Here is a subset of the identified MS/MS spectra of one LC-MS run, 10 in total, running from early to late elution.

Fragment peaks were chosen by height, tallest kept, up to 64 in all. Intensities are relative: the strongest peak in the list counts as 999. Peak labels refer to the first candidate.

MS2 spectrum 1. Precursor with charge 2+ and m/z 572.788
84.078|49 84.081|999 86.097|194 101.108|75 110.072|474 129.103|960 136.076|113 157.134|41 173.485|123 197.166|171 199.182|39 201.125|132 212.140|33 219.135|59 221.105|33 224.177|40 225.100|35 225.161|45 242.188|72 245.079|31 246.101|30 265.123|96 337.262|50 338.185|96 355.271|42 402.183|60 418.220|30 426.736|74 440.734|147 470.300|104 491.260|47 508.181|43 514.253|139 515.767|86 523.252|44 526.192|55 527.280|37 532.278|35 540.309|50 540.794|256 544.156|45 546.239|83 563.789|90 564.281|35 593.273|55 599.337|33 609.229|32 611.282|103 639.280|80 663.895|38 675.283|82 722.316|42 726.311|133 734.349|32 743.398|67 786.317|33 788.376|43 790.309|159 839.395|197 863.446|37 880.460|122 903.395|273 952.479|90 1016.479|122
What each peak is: 265.12: y2, 402.18: y3, 546.24: y5, 675.28: y6, 790.31: y7, 903.40: y8, 1016.48: y9, 242.19: b2, 355.27: b3, 470.30: b4, 743.40: b7, 880.46: b8, 440.73: b8^2, 514.25: b9^2, 201.13: y2-CH4SO, 338.19: y3-CH4SO, 611.28: y6-CH4SO, 726.31: y7-CH4SO, 839.40: y8-CH4SO, 952.48: y9-CH4SO, 224.18: b2-H2O, 225.16: b2-NH3, 337.26: b3-H2O, 101.11: a1, 540.79: p-CH4SO^2, 563.79: p-H2O^2, 564.28: p-NH3^2, 84.08: Imm-K-NH3, 86.10: Imm-L/I, 110.07: Imm-H
Sequence: KLIDEGSHM[Oxidation]V, high
Monoisotopic mass: 1143.5594 Da; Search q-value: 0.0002; Species: Homo sapiens

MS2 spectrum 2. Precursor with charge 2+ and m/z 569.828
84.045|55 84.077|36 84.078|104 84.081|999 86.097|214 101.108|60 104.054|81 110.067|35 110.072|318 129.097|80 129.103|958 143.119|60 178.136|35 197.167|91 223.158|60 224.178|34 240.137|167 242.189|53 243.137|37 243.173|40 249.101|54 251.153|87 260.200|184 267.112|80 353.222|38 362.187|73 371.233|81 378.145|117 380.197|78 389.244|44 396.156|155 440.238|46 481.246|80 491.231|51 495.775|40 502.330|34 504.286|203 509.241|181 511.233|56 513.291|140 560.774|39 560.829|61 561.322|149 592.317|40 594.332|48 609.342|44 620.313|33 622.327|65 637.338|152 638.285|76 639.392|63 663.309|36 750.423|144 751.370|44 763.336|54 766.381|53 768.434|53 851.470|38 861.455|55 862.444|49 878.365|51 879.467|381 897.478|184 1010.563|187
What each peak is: 260.20: y2, 389.24: y3, 502.33: y4, 639.39: y5, 768.43: y6, 897.48: y7, 1010.56: y8, 242.19: b2, 371.23: b3, 637.34: b5, 750.42: b6, 879.47: b7, 440.24: b7^2, 504.29: b8^2, 243.17: y2-NH3, 224.18: b2-H2O, 353.22: b3-H2O, 620.31: b5-NH3, 861.46: b7-H2O, 862.44: b7-NH3, 495.78: b8-NH3^2, 101.11: a1, 609.34: a5, 851.47: a7, 560.83: p-H2O^2, 561.32: p-NH3^2, 362.19: int(EHL-H2O), 378.15: int(EEH-H2O), 380.20: int(EHL), 396.16: int(EEH), 509.24: int(LEEH), 84.05: Imm-E-H2O, 84.08: Imm-K-NH3, 86.10: Imm-L/I, 110.07: Imm-H
Sequence: KLEEHLEKL, high
Monoisotopic mass: 1137.6394 Da; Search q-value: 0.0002; Species: Homo sapiens

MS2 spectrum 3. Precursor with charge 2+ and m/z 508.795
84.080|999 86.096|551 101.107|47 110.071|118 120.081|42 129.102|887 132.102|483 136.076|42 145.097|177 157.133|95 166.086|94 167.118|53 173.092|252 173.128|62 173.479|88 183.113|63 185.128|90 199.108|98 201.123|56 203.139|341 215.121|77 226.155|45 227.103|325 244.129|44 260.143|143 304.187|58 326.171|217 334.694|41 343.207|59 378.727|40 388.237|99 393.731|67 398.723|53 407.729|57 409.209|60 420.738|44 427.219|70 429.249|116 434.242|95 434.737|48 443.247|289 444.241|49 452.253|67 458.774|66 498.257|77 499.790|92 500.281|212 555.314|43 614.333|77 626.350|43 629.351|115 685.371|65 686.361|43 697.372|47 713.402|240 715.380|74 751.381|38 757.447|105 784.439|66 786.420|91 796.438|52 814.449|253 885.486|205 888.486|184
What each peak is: 132.10: y1, 203.14: y2, 304.19: y3, 629.35: y6, 757.45: y7, 888.49: y8, 260.14: b2, 388.24: b3, 614.33: b5, 713.40: b6, 814.45: b7, 407.73: b7^2, 885.49: b8, 443.25: b8^2, 185.13: y2-H2O, 796.44: b7-H2O, 398.72: b7-H2O^2, 434.24: b8-H2O^2, 434.74: b8-NH3^2, 101.11: a1, 499.79: p-H2O^2, 500.28: p-NH3^2, 145.10: int(TA-CO), 173.09: int(TA), 173.13: int(VT-CO), 183.11: int(VT-H2O), 199.11: int(PE-CO), 201.12: int(VT), 226.16: int(KP), 227.10: int(PE), 326.17: int(PEV), 427.22: int(PEVT), 498.26: int(PEVTA), 84.08: Imm-K-NH3, 86.10: Imm-L/I
Sequence: KMKPEVTAL, high
Monoisotopic mass: 1015.5736 Da; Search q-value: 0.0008; Species: Homo sapiens

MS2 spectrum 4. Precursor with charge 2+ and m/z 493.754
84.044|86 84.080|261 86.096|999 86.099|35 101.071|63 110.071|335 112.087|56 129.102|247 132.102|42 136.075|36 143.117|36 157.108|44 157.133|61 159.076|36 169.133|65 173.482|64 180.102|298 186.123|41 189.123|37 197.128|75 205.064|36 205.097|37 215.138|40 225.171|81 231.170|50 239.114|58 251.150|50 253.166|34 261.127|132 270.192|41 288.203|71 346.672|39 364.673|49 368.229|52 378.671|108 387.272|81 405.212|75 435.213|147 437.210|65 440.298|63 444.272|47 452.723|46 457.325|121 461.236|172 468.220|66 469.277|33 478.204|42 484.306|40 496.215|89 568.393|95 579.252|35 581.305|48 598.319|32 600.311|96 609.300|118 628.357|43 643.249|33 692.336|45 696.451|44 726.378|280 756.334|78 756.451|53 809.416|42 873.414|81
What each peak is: 231.17: y2, 368.23: y3, 469.28: y4, 598.32: y5, 726.38: y7, 873.41: y8, 437.21: y8^2, 261.13: b2, 756.33: b7, 378.67: b7^2, 435.21: b8^2, 809.42: y8-CH4SO, 405.21: y8-CH4SO^2, 197.13: b2-CH4SO, 692.34: b7-CH4SO, 84.04: Imm-E-H2O, 86.10: Imm-L/I, 110.07: Imm-H
Sequence: IM[Oxidation]GAETHIV, high
Monoisotopic mass: 985.4903 Da; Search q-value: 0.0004; Species: Homo sapiens

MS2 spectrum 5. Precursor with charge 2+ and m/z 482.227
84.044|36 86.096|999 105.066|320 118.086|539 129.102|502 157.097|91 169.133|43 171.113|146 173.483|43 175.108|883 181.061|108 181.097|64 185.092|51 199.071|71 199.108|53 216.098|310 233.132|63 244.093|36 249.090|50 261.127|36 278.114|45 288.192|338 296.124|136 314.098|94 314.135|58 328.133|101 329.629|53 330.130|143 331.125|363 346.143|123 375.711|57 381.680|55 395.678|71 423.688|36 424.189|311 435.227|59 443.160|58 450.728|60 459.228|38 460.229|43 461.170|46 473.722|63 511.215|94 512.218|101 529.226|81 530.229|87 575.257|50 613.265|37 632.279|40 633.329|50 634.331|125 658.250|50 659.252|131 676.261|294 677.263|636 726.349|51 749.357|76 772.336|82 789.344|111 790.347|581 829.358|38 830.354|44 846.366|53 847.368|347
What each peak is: 118.09: y1, 175.11: y2, 288.19: y3, 435.23: y4, 633.33: y6, 216.10: b2, 331.13: b3, 529.23: b5, 676.26: b6, 789.34: b7, 846.37: b8, 157.10: y2-H2O, 199.07: b2-NH3, 314.10: b3-NH3, 511.22: b5-H2O, 658.25: b6-H2O, 171.11: int(IG), 181.10: int(PT-H2O), 199.11: int(PT), 233.13: int(M[Oxidation]I-CO), 244.09: int(QD), 249.09: int(TM[Oxidation]), 261.13: int(M[Oxidation]I), 296.12: int(DPT-H2O), 314.14: int(DPT), 328.13: int(PTM[Oxidation]-H2O), 346.14: int(PTM[Oxidation]), 459.23: int(PTM[Oxidation]I), 461.17: int(DPTM[Oxidation]), 84.04: Imm-Q-NH3, 86.10: Imm-L/I
Sequence: SQDPTM[Oxidation]IGV, high
Monoisotopic mass: 962.4379 Da; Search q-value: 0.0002; Species: Homo sapiens

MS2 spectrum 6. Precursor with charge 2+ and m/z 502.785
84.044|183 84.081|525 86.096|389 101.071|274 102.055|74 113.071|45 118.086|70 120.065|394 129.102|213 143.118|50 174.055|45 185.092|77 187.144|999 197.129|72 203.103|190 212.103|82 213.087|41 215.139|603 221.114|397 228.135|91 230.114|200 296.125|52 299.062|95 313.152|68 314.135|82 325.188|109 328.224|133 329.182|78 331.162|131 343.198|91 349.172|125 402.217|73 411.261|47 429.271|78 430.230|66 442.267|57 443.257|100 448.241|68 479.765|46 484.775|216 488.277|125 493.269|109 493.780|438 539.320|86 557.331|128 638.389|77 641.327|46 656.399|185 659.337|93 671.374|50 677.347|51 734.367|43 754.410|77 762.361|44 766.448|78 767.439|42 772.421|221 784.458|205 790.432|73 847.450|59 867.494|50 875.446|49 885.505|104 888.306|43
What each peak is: 120.07: y1, 221.11: y2, 349.17: y3, 448.24: y4, 677.35: y6, 790.43: y7, 215.14: b2, 328.22: b3, 429.27: b4, 557.33: b5, 656.40: b6, 784.46: b7, 885.51: b8, 102.06: y1-H2O, 203.10: y2-H2O, 331.16: y3-H2O, 430.23: y4-H2O, 659.34: y6-H2O, 772.42: y7-H2O, 197.13: b2-H2O, 411.26: b4-H2O, 539.32: b5-H2O, 638.39: b6-H2O, 766.45: b7-H2O, 867.49: b8-H2O, 187.14: a2, 493.78: p-H2O^2, 212.10: int(TQ-H2O), 228.14: int(QV), 230.11: int(TQ), 325.19: int(LTQ-H2O), 329.18: int(TQV), 343.20: int(LTQ), 442.27: int(LTQV), 84.04: Imm-Q-NH3, 86.10: Imm-L/I, 101.07: Imm-Q
Sequence: TLLTQVQTT, high
Monoisotopic mass: 1003.5550 Da; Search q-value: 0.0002; Species: Homo sapiens

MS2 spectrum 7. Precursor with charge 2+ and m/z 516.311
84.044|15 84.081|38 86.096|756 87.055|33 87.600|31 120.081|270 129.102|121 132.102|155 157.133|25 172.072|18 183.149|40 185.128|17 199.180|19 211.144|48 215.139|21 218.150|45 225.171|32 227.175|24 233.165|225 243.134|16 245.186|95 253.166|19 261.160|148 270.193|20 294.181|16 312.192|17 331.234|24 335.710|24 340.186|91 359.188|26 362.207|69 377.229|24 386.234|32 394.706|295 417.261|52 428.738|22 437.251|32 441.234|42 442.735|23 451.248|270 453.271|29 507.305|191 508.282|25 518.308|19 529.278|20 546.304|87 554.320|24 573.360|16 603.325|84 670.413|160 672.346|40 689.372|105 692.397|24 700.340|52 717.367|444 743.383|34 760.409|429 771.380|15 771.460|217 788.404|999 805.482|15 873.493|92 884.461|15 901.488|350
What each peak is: 218.15: y2, 331.23: y3, 573.36: y5, 670.41: y6, 335.71: y6^2, 771.46: y7, 386.23: y7^2, 261.16: b2, 362.21: b3, 377.23: y7-H2O^2, 233.17: a2, 507.31: p-H2O^2, 294.18: int(LTP-H2O), 312.19: int(LTP), 340.19: int(PLE), 441.23: int(TPLE), 453.27: int(PLEI), 84.04: Imm-E-H2O, 84.08: Imm-K-NH3, 86.10: Imm-L/I, 120.08: Imm-F
Sequence: FLTPLEIKA, high
Monoisotopic mass: 1030.6063 Da; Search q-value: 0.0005; Species: Homo sapiens
Likely co-fragmented peptide: RLFEGNALL [z=2] - 132.10: y1, 245.19: y2, 270.19: b2, 417.26: b3, 546.30: b4, 603.33: b5, 717.37: b6, 788.40: b7, 901.49: b8

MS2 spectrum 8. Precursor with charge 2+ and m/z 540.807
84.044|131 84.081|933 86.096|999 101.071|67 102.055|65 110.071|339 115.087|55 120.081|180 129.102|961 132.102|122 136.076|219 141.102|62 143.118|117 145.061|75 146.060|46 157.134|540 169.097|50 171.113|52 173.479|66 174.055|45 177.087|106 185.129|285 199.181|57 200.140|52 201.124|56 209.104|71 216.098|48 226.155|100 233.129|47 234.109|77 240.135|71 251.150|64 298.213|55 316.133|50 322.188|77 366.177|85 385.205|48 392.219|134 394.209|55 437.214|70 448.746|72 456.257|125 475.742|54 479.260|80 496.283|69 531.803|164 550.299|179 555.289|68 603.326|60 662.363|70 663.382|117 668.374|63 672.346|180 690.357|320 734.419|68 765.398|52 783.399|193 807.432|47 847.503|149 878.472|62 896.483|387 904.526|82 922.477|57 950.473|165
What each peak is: 177.09: y2, 234.11: y3, 555.29: y6, 668.37: y7, 783.40: y8, 896.48: y9, 448.75: y9^2, 185.13: b2, 298.21: b3, 663.38: b6, 734.42: b7, 847.50: b8, 904.53: b9, 496.28: b10^2, 216.10: y3-H2O, 878.47: y9-H2O, 157.13: a2, 531.80: p-H2O^2, 143.12: int(LG-CO), 145.06: int(GS), 171.11: int(LG), 209.10: int(HA), 251.15: int(LH), 322.19: int(LHA), 366.18: int(DLH), 437.21: int(DLHA), 479.26: int(LDLH), 86.10: Imm-L/I, 110.07: Imm-H
Sequence: ALLDLHALGSA, high
Monoisotopic mass: 1079.5975 Da; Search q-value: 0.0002; Species: Homo sapiens

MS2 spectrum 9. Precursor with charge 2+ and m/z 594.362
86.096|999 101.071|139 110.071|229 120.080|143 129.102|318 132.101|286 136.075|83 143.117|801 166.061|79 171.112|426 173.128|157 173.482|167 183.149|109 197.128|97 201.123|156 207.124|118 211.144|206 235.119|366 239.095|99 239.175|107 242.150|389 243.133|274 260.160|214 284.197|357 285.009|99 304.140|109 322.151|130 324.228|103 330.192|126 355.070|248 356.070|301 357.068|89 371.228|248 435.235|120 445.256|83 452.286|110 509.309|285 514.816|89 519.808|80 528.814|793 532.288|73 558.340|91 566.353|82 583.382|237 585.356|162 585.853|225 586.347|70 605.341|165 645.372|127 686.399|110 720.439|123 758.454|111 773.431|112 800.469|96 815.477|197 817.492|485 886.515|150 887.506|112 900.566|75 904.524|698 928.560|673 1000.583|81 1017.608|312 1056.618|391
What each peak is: 132.10: y1, 260.16: y2, 583.38: y5, 720.44: y6, 817.49: y7, 904.52: y8, 1017.61: y9, 509.31: y9^2, 171.11: b2, 284.20: b3, 371.23: b4, 605.34: b6, 815.48: b8, 928.56: b9, 1056.62: b10, 528.81: b10^2, 242.15: y2-H2O, 243.13: y2-NH3, 566.35: y5-NH3, 800.47: y7-NH3, 886.52: y8-H2O, 887.51: y8-NH3, 1000.58: y9-NH3, 519.81: b10-H2O^2, 143.12: a2, 900.57: a9, 585.36: p-H2O^2, 585.85: p-NH3^2, 173.13: int(LS-CO), 183.15: int(PL-CO), 201.12: int(LS), 207.12: int(PH-CO), 211.14: int(PL), 235.12: int(PH), 304.14: int(SPH-H2O), 322.15: int(SPH), 324.23: int(PLL), 435.24: int(LSPH), 445.26: int(PHPL), 452.29: int(PLLQ), 558.34: int(PHPLL), 686.40: int(PHPLLQ), 86.10: Imm-L/I, 101.07: Imm-Q, 110.07: Imm-H
Sequence: GLLSPHPLLQL, high
Monoisotopic mass: 1186.7074 Da; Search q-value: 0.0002; Species: Homo sapiens

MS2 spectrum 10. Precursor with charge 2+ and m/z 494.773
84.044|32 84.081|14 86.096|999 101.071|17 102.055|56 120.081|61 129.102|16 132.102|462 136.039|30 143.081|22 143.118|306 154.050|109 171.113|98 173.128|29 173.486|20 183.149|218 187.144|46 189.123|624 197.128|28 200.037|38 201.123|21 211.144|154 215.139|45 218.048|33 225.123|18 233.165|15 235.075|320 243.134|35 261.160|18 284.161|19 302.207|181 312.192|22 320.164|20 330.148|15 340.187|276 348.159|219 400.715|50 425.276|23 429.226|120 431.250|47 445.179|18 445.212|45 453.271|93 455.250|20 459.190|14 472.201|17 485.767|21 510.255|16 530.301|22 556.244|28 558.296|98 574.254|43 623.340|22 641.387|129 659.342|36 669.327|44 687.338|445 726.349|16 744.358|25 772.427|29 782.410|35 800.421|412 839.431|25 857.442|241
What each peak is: 132.10: y1, 189.12: y2, 302.21: y3, 431.25: y4, 641.39: y6, 235.08: b2, 348.16: b3, 445.21: b4, 558.30: b5, 687.34: b6, 800.42: b7, 857.44: b8, 171.11: y2-H2O, 284.16: b3-CH4SO, 330.15: b3-H2O, 623.34: b6-CH4SO, 669.33: b6-H2O, 782.41: b7-H2O, 839.43: b8-H2O, 320.16: a3, 530.30: a5, 659.34: a6, 772.43: a7, 485.77: p-H2O^2, 183.15: int(IP-CO), 211.14: int(IP), 215.14: int(IE-CO), 225.12: int(IE-H2O), 243.13: int(IE), 340.19: int(PIE), 453.27: int(IPIE), 84.04: Imm-E-H2O, 86.10: Imm-L/I, 102.06: Imm-E
Sequence: SM[Oxidation]IPIEIGL, high
Monoisotopic mass: 987.5311 Da; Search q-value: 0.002; Species: Homo sapiens

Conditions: Taxon: Homo sapiens. Sample conditions: run type: fraction series; strain: SK-N-MC expressing HLA-A*02:01; material: cells; health: Ewing sarcoma; treatment: interferon gamma; dose: 100 IU/mL; time: 24 h; extract: HLA class I peptides (bb7.2 immunoprecipitation); fraction: 6. The peptides under study were measured in the absence of a protease digestion step. The instrument was Orbitrap Fusion, and the fragmentation method was HCD.